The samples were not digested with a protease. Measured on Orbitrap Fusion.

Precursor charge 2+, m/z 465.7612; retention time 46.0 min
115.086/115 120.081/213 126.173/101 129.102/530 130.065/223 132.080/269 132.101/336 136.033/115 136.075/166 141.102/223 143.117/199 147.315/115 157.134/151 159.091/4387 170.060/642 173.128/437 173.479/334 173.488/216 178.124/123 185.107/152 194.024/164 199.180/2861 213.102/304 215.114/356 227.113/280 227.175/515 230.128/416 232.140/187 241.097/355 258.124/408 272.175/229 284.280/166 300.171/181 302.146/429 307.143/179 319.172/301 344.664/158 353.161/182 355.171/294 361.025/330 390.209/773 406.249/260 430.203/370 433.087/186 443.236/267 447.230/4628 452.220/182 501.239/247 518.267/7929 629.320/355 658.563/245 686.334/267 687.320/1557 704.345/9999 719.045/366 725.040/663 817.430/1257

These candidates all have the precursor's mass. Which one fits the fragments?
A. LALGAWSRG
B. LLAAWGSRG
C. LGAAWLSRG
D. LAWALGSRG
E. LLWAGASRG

E, which is LLWAGASRG.

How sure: very strong, 99%
Fragment matches: 159.091: immonium W, 199.180: a2, 215.114: y2-NH3, 227.175: b2, 230.128: int WA-CO, 232.140: y2, 258.124: int WA, 272.175: int LW-CO, 300.171: int LW, 302.146: y3-NH3, 319.172: y3, 390.209: y4, 430.203: y5-NH3, 447.230: y5, 501.239: y6-NH3, 518.267: y6, 686.334: y7-H2O, 687.320: y7-NH3, 704.345: y7, 817.430: y8